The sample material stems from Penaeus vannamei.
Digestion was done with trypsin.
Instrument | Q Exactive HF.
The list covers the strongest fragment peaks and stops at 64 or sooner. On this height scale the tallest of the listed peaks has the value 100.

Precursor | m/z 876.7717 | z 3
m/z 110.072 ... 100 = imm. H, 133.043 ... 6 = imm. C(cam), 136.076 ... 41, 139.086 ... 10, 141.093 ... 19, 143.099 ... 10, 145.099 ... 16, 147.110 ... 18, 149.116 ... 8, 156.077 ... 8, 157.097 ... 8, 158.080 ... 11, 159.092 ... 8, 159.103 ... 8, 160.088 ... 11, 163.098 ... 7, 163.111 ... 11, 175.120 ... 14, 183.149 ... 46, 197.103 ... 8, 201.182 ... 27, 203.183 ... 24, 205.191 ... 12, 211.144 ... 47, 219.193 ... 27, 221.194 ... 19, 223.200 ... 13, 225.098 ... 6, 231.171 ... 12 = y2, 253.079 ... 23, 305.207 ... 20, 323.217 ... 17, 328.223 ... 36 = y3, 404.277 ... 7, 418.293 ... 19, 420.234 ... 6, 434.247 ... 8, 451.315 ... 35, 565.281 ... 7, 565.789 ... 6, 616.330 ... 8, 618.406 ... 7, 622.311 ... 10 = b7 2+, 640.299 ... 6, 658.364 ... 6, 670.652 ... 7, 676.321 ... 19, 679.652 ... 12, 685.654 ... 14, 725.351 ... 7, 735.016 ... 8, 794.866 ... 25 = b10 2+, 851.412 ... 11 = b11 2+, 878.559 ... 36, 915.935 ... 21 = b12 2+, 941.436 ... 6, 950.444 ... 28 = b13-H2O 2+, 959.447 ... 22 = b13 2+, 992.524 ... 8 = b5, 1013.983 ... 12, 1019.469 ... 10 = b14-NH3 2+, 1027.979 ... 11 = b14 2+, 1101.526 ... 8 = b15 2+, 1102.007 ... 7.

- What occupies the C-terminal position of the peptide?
  It is valine (V).

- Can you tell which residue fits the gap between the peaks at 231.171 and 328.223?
  The difference is 97.052, which corresponds to proline (P), residue mass 97.053.

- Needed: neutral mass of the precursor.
  First m/z − 1.00728, then × 3: 2627.293 Da.

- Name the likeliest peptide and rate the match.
  [+304.2054]-RIC[+57.0215]EEHNTEDLESHFVPLV
Assignment confidence: 99%

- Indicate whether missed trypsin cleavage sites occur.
  1, after R1.